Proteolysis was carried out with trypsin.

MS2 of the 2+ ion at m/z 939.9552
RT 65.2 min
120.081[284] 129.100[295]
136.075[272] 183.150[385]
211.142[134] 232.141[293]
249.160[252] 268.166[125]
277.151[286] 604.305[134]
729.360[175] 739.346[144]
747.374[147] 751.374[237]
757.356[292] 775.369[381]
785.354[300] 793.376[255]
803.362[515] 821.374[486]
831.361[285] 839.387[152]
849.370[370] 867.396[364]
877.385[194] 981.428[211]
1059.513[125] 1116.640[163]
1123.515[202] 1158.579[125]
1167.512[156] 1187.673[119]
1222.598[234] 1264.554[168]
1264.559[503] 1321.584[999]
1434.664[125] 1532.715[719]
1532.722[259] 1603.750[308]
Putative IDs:
1. YLAPIGPWDDFSVADGR 0.99
Modifications: none
Calculated monoisotopic mass: 1877.8948 Da
Error: +0.5 ppm
Backbone bonds with an ion: 9 of 16
Order not fixed by the main ion series: Y1-L2, A3-P4, S12-D15, G16-R17
Peaks accounted for: imm(F) = 120.081; imm(Y) = 136.075; internal PI-28 = 183.150; internal PI = 211.142; y2 = 232.141; a2 = 249.160; internal PIG = 268.166; b2 = 277.151; y6 = 604.305; y7 = 751.374; y14-18^2 = 757.356; y15-17^2 = 793.376; y8-17 = 849.370; y9 = 981.428; y10 = 1167.512; y11 = 1264.559; y12 = 1321.584; y13 = 1434.664